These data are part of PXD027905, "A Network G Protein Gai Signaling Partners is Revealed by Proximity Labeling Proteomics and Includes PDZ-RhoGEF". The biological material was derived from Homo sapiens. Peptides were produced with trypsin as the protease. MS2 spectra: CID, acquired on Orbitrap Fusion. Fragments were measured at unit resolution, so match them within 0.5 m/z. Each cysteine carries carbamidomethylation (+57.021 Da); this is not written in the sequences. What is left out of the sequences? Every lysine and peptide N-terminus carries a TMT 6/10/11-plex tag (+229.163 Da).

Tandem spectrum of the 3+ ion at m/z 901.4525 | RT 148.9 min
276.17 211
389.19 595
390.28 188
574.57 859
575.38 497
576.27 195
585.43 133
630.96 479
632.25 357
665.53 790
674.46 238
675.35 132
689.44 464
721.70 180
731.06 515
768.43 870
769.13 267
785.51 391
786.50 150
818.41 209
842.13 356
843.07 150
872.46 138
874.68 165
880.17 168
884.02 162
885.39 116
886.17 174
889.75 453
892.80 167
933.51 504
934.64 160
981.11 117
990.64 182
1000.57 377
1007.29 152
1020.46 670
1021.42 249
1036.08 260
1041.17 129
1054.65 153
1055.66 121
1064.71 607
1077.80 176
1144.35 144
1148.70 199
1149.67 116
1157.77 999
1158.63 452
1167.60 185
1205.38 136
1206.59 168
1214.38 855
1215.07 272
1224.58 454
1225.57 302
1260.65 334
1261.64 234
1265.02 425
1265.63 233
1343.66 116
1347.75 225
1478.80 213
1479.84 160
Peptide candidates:
1. LIESLSQM(ox)LSMGFSDEGGWLTR (99%)
Share of listed intensity explained: 63%
Protein match: Sequestosome-1 (SQSTM1, Q13501)
Residues: 394-415
Species: Homo sapiens
Precursor neutral mass: 2701.336 Da
Stretches of unproven order: L1-E3, S4-L5, M8-L9
What each peak is:
276.17 211 y2
389.19 595 y3
390.28 188 y3 isotope
574.57 859 unassigned
575.38 497 unassigned
576.27 195 unassigned
585.43 133 b3
630.96 479 unassigned
632.25 357 y5
665.53 790 unassigned
674.46 238 unassigned
675.35 132 unassigned
689.44 464 y6
721.70 180 y13++
731.06 515 b11-H2O++
768.43 870 b12++
769.13 267 unassigned
785.51 391 b5
786.50 150 b5 isotope
818.41 209 y7
842.13 356 b13++
843.07 150 unassigned
872.46 138 b6
874.68 165 unassigned
880.17 168 unassigned
884.02 162 unassigned
885.39 116 b14++
886.17 174 unassigned
889.75 453 unassigned
892.80 167 unassigned
933.51 504 y8
934.64 160 y8 isotope
981.11 117 unassigned
990.64 182 unassigned
1000.57 377 b7
1007.29 152 unassigned
1020.46 670 y9
1021.42 249 y9 isotope
1036.08 260 b17++
1041.17 129 unassigned
1054.65 153 unassigned
1055.66 121 unassigned
1064.71 607 b18++
1077.80 176 unassigned
1144.35 144 unassigned
1148.70 199 b19-H2O++
1149.67 116 unassigned
1157.77 999 b19++
1158.63 452 unassigned
1167.60 185 y10
1205.38 136 b20-H2O++
1206.59 168 unassigned
1214.38 855 b20++
1215.07 272 unassigned
1224.58 454 y11
1225.57 302 y11 isotope
1260.65 334 b9
1261.64 234 b9 isotope
1265.02 425 b21++
1265.63 233 unassigned
1343.66 116 unassigned
1347.75 225 b10
1478.80 213 b11
1479.84 160 b11 isotope